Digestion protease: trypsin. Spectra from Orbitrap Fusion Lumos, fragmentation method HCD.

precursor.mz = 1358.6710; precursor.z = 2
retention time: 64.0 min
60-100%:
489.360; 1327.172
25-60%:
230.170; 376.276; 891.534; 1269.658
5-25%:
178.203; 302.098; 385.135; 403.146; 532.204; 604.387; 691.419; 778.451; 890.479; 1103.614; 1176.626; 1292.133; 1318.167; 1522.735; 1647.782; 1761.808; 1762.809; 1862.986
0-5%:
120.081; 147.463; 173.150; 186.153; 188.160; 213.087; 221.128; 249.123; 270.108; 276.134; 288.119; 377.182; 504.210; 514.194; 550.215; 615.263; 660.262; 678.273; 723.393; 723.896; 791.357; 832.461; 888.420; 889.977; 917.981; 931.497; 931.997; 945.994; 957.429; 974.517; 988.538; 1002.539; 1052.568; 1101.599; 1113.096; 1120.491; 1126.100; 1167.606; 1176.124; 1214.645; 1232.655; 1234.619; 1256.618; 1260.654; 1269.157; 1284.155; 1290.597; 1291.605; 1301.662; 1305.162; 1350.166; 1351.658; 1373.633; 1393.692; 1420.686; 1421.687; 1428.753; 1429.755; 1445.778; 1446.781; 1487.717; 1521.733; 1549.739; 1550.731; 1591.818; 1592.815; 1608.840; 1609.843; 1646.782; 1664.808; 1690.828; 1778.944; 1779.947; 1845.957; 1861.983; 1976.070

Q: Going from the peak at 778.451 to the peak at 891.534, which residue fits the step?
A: For a gap of 113.083, the match is leucine or isoleucine (L/I), with residue mass 113.084.

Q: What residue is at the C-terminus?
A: K = lysine.

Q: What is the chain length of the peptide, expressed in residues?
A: The peptide has 22 residues.

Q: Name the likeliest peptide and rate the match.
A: DGETFQLM[+15.9949]GLYGREPDLSSDIK[+229.1629]
Est. probability: 99%

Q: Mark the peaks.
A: 120.081 = Imm-F, 230.170 = intact tag, 270.108 = int(GET-18), 288.119 = int(GET), 302.098 = b3, 376.276 = y1, 377.182 = int(TFQ), 385.135 = b4-18, 403.146 = b4, 489.360 = y2, 532.204 = b5-18, 550.215 = b5, 604.387 = y3, 615.263 = int(PDLSSD), 660.262 = b6-18, 678.273 = b6, 691.419 = y4, 723.393 = y11(2+), 723.896 = y11(2+) 13C, 778.451 = y5, 791.357 = b7, 889.977 = y14(2+), 890.479 = y14(2+) 13C, 891.534 = y6, 1103.614 = y8, 1214.645 = y9-18, 1232.655 = y9, 1350.166 = prec-17(2+), 1420.686 = b13-64, 1428.753 = y11-17, 1429.755 = y11-17 13C, 1445.778 = y11, 1446.781 = y11 13C, 1591.818 = y12-17, 1592.815 = y12-17 13C, 1608.840 = y12, 1609.843 = y12 13C, 1646.782 = b15-64, 1647.782 = b15-64 13C, 1761.808 = b16-64, 1762.809 = b16-64 13C, 1778.944 = y14, 1779.947 = y14 13C, 1861.983 = y15-64

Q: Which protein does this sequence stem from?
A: Major urinary protein 11 (Mup11, P04938), residues 129 to 150 (not unique: other genes encoding it, 16).

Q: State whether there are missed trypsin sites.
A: The number of missed sites is 1: after R13.

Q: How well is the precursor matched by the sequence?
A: Theoretical m/z 1358.6705; mass error +0.4 ppm.

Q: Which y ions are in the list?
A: y1, y2, y3, y4, y5, y6, y8, y9, y11, y12 and y14.